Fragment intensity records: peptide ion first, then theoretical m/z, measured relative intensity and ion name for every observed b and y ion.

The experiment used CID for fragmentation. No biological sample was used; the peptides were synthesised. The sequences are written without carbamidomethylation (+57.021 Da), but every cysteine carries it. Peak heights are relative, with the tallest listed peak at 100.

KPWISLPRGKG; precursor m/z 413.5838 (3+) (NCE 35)
209.13:5 [y4++]
226.15:5 [b2]
257.66:8 [y5++]
261.16:9 [y3]
306.68:1 [b5++]
314.20:4 [y6++]
357.72:8 [y7++]
363.22:6 [b6++]
489.80:4 [b8++]
507.30:30 [y9++]
514.31:43 [y5]
518.31:8 [b9++]
525.32:6 [b4]
555.82:100 [y10++]
582.36:7 [b10++]
612.35:8 [b5]
627.39:5 [y6]
714.43:22 [y7]
725.43:2 [b6]
827.51:15 [y8]

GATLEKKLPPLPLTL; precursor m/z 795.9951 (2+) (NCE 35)
230.11:1 [b3]
233.15:2 [y2]
343.20:2 [b4]
421.26:1 [b8++]
443.29:16 [y4]
472.24:8 [b5]
496.33:41 [y9++]
518.31:4 [b10++]
556.37:2 [y5]
560.38:4 [y10++]
574.86:4 [b11++]
600.34:6 [b6]
623.38:8 [b12++]
624.90:5 [y11++]
653.42:9 [y6]
679.92:17 [b13++]
681.44:10 [y12++]
728.43:17 [b7]
730.45:72 [b14++]
731.97:13 [y13++]
750.48:100 [y7]
767.48:40 [y14++]
841.51:63 [b8]
863.56:9 [y8]
938.57:8 [b9]
991.66:15 [y9]
1035.62:2 [b10]
1119.75:16 [y10]
1148.70:35 [b11]
1248.79:8 [y11]
1358.84:1 [b13]
1361.88:2 [y12]

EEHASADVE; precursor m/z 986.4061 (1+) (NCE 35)
396.15:3 [b3]
467.19:3 [b4]
554.22:11 [b5]
625.26:15 [b6]
728.32:16 [y7]
740.28:39 [b7]
839.35:100 [b8]
857.36:9 [y8]

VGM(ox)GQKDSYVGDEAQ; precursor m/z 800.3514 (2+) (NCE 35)
347.16:2 [y3]
361.15:1 [b4]
462.18:2 [y4]
489.21:8 [b5]
519.20:29 [y5]
541.25:5 [b10++]
569.76:7 [b11++]
617.31:6 [b6]
618.27:32 [y6]
627.28:14 [b12++]
648.79:5 [y12++]
691.80:29 [b13++]
722.31:2 [y13++]
727.32:83 [b14++]
732.33:14 [b7]
750.82:16 [y14++]
781.34:31 [y7]
819.37:8 [b8]
868.37:10 [y8]
982.43:44 [b9]
983.40:23 [y9]
1081.50:100 [b10]
1111.49:14 [y10]
1138.52:11 [b11]
1253.55:14 [b12]
1296.57:9 [y12]
1382.59:22 [b13]
1453.63:18 [b14]

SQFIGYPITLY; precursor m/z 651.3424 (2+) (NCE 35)
295.17:6 [y2]
363.17:5 [b3]
396.21:3 [y3]
476.25:10 [b4]
509.30:4 [y4]
533.27:7 [b5]
606.35:100 [y5]
696.34:83 [b6]
793.39:1 [b7]
826.43:11 [y7]
906.47:4 [b8]
939.52:2 [y8]
1007.52:7 [b9]
1120.60:10 [b10]

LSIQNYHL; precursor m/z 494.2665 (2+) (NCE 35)
201.12:21 [b2]
269.16:12 [y2]
314.21:4 [b3]
337.67:2 [y5++]
394.21:100 [y6++]
428.72:29 [b7++]
432.22:13 [y3]
437.72:17 [y7++]
442.27:16 [b4]
546.27:49 [y4]
556.31:4 [b5]
674.33:66 [y5]
719.37:2 [b6]
787.41:62 [y6]
856.43:6 [b7]
874.44:27 [y7]